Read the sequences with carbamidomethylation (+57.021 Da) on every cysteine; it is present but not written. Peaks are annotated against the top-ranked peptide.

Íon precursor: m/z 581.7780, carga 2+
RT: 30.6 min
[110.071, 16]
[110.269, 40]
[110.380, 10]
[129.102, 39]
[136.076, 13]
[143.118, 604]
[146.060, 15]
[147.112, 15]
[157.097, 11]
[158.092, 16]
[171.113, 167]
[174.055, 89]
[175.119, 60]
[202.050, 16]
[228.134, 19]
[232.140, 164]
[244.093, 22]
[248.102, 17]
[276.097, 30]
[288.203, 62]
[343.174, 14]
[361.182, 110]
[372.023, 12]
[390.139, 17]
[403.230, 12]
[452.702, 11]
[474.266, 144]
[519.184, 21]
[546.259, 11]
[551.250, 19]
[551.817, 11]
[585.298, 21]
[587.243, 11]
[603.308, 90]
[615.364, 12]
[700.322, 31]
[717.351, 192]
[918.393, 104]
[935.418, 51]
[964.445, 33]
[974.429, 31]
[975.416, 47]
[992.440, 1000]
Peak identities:
- 175.119: y1
- 232.140: y2
- 361.182: y3
- 474.266: y4
- 603.308: y5
- 717.351: y6
- 935.418: y7
- 992.440: y8
- 546.259: y9(2+)
- 171.113: b2
- 228.134: b3
- 158.092: y1-NH3
- 343.174: y3-H2O
- 585.298: y5-H2O
- 700.322: y6-NH3
- 918.393: y7-NH3
- 974.429: y8-H2O
- 975.416: y8-NH3
- 143.118: a2
- 129.102: int VG-CO
- 157.097: int VG
- 244.093: int NE
- 248.102: int GW[Dioxidation]-CO
- 276.097: int GW[Dioxidation]
- 390.139: int GW[Dioxidation]N
- 519.184: int GW[Dioxidation]NE
Best candidate: AVGW[Dioxidation]NELEGR
Confidence: 90%
Other contenders: none close
Monoisotopic mass: 1161.5415 Da
Precursor mass error: -0.0 ppm
Matched intensity: 88%
Backbone bonds with an ion: 9 of 9
Organism: Homo sapiens

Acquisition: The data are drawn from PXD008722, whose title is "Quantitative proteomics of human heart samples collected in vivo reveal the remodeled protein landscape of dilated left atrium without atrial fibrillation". The sample under study is from Homo sapiens. The sample: material: right atrium biopsy; clinical group: mitral valve regurgitation; fraction: 12. Cleavage enzyme: trypsin. Acquired on Q Exactive with HCD.